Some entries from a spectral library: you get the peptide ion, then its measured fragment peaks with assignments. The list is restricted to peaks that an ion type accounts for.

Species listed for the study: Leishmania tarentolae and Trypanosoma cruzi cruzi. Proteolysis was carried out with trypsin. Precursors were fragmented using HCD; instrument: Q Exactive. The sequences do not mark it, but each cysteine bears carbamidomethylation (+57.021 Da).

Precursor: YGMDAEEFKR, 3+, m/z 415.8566
88.040 (179) imm(D)
102.055 (361) imm(E)
104.053 (1447) imm(M)
112.087 (166) imm(R-NH3)
120.081 (639) imm(F)
136.076 (10000) imm(Y)
158.093 (253) y1-NH3
159.076 (416) int. DA-CO
161.074 (1510) int. GM-CO
173.092 (244) int. AE-CO
175.119 (1921) y1
187.072 (228) int. DA
189.069 (582) int. GM
193.097 (335) a2
201.087 (212) int. AE
221.091 (334) b2
247.074 (210) int. MD
303.214 (195) y2
304.097 (748) int. GMD
447.717 (172) y7++
450.282 (414) y3
579.324 (793) y4
690.361 (215) y5-H2O
708.370 (740) y5
779.403 (702) y6
894.431 (1505) y7
ID confidence: 99%

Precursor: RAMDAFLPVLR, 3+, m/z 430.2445
120.081 (7159) imm(F)
175.119 (1327) y1
271.174 (1123) y2-NH3
288.201 (1026) y2
474.214 (2696) b4
484.325 (10000) y4
545.250 (3327) b5
664.326 (1810) a6
692.326 (4244) b6
ID confidence: 99%

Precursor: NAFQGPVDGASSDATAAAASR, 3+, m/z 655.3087
145.097 (933) int. AT-CO
155.082 (1312) int. GP
157.061 (592) int. SS-H2O
158.092 (4880) a2
159.076 (671) int. AS
173.055 (460) int. DG
173.092 (986) int. AT
175.071 (725) int. SS
175.119 (2191) y1
186.087 (5014) b2
203.067 (762) int. SD
226.119 (548) int. ATA-H2O
244.094 (1241) int. DGA
244.129 (526) int. ATA
245.125 (687) y2-NH3
254.149 (615) int. GPV
262.150 (1414) y2
272.088 (1423) int. SSD-H2O
276.134 (2023) int. FQ
290.099 (1272) int. SSD
305.162 (482) a3
312.155 (706) int. PVD
315.143 (627) b3-H2O
316.129 (801) b3-NH3
333.155 (6125) b3
333.189 (2202) y3
361.136 (473) int. ASSD
369.177 (1458) int. GPVD
404.225 (5992) y4
461.214 (1671) b4
475.262 (10000) y5
518.236 (1411) b5
529.274 (500) y6-NH3
546.300 (9248) y6
647.348 (9972) y7
697.328 (670) b7-NH3
700.374 (683) y8-H2O
714.359 (1273) b7
718.384 (4889) y8
811.374 (455) b8-H2O
815.395 (660) y9-H2O
829.387 (834) b8
833.411 (3879) y9
886.406 (1025) b9
902.438 (877) y10-H2O
920.443 (3316) y10
940.416 (1061) b10-NH3
957.444 (1326) b10
1007.477 (2754) y11
1078.512 (516) y12
1117.526 (571) y13-H2O
1135.542 (819) y13
ID confidence: 99%

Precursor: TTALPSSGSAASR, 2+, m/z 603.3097
86.097 (446) imm(L/I)
157.134 (366) int. AL-CO
173.092 (151) int. TA
175.107 (586) a2
175.120 (195) y1
185.092 (2576) b2-H2O
185.128 (147) int. AL
203.103 (1068) b2
212.103 (107) int. SAA-H2O
230.114 (181) int. SAA
256.129 (7041) b3-H2O
274.140 (4160) b3
286.176 (146) int. TAL
298.177 (112) int. LPS
359.229 (662) a4
369.213 (210) b4-H2O
387.223 (498) b4
410.202 (531) y9++
548.278 (281) y6
635.312 (531) y7
722.344 (626) y8
801.384 (250) y9-H2O
819.397 (10000) y9
932.481 (533) y10
1003.516 (694) y11
ID confidence: 99%